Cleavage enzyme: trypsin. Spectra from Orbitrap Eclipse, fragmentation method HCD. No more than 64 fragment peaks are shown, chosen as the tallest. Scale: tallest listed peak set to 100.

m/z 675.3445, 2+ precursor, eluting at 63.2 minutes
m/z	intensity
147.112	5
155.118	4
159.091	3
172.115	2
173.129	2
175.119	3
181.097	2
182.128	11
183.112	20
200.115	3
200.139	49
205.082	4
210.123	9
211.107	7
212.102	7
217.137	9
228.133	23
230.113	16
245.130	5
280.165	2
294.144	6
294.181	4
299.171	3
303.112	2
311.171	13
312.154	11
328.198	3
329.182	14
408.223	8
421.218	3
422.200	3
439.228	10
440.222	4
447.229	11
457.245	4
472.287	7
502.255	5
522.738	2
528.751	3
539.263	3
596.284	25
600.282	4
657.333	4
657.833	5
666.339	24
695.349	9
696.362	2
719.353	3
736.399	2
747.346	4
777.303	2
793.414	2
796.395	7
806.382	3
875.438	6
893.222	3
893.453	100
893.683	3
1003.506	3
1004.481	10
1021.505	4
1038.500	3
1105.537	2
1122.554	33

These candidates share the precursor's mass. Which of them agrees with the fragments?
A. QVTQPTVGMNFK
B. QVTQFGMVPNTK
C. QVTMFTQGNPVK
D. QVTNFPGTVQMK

Choose A, QVTQPTVGMNFK. The number of matched b and y ions is 14 for A, 8 for B, 5 for C and 5 for D.

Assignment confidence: 99%
Peak assignments:
893.453,y8
200.139,a2
1122.554,y10
596.284,y5
666.339,prec-H2O 2+
228.133,b2
230.113,int. TQ
329.182,b3
311.171,b3-H2O
447.229,y8 2+
312.154,b3-NH3
439.228,b4-H2O
1004.481,y9-NH3
695.349,y6
210.123,b2-H2O
408.223,y3
211.107,b2-NH3
212.102,int. TQ-H2O
796.395,y7
875.438,y8-H2O
502.255,y9-H2O 2+
147.112,y1
457.245,b4
600.282,int. PTVGMN
294.181,y2
1021.505,y9
539.263,y4
1003.506,y9-H2O
1038.500,b10-H2O
1105.537,y10-NH3
793.414,b8-H2O
736.399,b7-H2O
303.112,int. GMN